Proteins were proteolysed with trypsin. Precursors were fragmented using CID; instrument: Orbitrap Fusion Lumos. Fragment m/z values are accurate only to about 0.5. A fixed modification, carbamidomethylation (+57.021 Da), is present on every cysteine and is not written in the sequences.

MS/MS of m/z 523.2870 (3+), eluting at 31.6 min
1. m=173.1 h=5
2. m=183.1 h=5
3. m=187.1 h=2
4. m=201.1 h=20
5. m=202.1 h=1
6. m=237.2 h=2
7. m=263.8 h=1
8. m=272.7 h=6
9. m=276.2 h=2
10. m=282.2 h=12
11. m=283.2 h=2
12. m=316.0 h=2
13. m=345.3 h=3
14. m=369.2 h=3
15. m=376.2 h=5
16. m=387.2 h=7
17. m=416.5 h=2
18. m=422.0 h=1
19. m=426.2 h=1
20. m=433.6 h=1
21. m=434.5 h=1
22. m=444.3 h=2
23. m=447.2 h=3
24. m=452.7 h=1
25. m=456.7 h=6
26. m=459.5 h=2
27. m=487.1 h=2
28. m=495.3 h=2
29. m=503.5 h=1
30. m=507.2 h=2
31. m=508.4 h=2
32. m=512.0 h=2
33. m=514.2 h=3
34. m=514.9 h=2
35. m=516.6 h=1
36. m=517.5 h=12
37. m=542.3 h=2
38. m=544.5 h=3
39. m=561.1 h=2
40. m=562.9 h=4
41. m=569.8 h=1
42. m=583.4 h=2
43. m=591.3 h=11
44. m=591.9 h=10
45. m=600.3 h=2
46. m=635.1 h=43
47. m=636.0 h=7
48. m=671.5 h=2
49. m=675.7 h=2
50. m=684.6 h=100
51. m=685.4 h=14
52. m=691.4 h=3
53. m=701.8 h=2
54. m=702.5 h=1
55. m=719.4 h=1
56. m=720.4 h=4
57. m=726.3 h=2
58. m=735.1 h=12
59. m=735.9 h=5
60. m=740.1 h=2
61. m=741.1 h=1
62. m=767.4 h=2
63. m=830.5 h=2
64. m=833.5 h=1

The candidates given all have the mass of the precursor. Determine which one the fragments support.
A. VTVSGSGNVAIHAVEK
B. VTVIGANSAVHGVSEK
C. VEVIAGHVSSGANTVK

VTVSGSGNVAIHAVEK, choice A.

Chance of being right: 99%
Peak assignments: y14++ 684.6 | y13++ 635.1 | b2 201.1 | y15++ 735.1 | precursor-H2O+++ 517.5 | b3-H2O 282.2 | y12++ 591.3 | b4 387.2 | y14+++ 456.7 | a2 173.1 | b2-H2O 183.1 | y11++ 562.9 | b4-H2O 369.2